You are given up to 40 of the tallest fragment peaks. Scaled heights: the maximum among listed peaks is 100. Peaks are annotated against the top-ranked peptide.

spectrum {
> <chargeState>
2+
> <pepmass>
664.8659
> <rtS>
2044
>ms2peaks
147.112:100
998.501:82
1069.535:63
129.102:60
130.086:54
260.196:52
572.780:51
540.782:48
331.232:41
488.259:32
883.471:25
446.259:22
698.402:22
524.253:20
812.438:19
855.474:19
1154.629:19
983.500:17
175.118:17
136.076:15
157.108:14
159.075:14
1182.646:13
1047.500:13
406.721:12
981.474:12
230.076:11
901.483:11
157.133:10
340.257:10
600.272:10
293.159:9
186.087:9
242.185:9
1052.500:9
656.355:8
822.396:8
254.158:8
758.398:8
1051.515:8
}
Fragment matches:
* 147.112 = y1
* 260.196 = y2
* 331.232 = y3
* 446.259 = y4
* 254.158 = b2
* 488.259 = b4
* 698.402 = b6
* 812.438 = b7
* 406.721 = b7²⁺
* 883.471 = b8
* 998.501 = b9
* 1069.535 = b10
* 129.102 = y1-H2O
* 130.086 = y1-NH3
* 242.185 = y2-H2O
* 981.474 = b9-NH3
* 855.474 = a8
* 656.355 = precursor-NH3²⁺
* 186.087 = internal NA
* 136.076 = immonium Y
Candidates, best first:
- RPYAPINAN(deam)AIK - 0.99
Mods: deamidation on N9
Molecular formula: C60H97N17O17
Mass error: -5.7 ppm
Backbone bonds with an ion: 8 of 11
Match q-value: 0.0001
Protein: Metastasis-associated protein MTA2 (Mta2, Q9R190)
Species: Mus musculus

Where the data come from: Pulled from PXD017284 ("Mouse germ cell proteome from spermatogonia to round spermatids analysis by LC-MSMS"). The sample is from Mus musculus. The digestion used trypsin. Spectra from Q Exactive HF, fragmentation method HCD.